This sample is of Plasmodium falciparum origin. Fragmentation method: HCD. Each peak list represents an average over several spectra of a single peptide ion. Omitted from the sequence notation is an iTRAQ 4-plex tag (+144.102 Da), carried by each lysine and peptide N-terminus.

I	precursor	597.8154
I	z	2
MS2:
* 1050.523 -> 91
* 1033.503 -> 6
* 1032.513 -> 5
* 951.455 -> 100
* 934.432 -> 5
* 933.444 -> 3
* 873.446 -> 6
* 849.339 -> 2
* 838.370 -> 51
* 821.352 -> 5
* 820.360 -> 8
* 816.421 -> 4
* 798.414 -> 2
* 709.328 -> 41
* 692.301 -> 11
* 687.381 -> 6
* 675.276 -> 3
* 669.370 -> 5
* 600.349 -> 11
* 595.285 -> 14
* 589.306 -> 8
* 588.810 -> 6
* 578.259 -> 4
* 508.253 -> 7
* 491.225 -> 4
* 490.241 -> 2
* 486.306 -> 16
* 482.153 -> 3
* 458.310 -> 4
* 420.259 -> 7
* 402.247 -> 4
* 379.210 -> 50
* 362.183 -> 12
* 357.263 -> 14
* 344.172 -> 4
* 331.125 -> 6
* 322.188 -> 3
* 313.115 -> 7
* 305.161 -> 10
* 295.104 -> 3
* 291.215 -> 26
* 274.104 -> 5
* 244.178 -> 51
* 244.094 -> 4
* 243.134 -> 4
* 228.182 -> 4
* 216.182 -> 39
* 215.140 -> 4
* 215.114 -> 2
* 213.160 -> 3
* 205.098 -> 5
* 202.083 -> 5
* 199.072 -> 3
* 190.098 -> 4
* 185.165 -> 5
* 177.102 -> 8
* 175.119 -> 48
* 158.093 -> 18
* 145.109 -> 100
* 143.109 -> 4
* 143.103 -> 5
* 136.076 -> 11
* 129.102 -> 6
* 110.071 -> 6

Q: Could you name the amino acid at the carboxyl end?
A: R, arginine.

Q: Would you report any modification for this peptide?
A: Nope.

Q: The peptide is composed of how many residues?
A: Residues: 9.

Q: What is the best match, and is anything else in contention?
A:
1. VIENSEGFR, probability 99%

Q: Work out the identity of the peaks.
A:
175.119,y1+
322.188,y2+
379.210,y3+
508.253,y4+
595.285,y5+
709.328,y6+
838.370,y7+
951.455,y8+
244.178,b1+
357.263,b2+
486.306,b3+
600.349,b4+
687.381,b5+
816.421,b6+
873.446,b7+
158.093,y1-NH3+
305.161,y2-NH3+
362.183,y3-NH3+
490.241,y4-H2O+
491.225,y4-NH3+
578.259,y5-NH3+
692.301,y6-NH3+
820.360,y7-H2O+
821.352,y7-NH3+
933.444,y8-H2O+
934.432,y8-NH3+
669.370,b5-H2O+
798.414,b6-H2O+
216.182,a1+
458.310,a3+
588.810,precursor-H2O++
589.306,precursor-NH3++
177.102,int GF-CO
202.083,int NS
205.098,int GF
215.140,int IE-CO
243.134,int IE
244.094,int EN
274.104,int SEG
313.115,int ENS-H2O
331.125,int ENS
145.109,cleaved tag

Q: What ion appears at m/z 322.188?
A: Identity of m/z 322.188: y2+ - the last 2 residues (FR), charge 1+.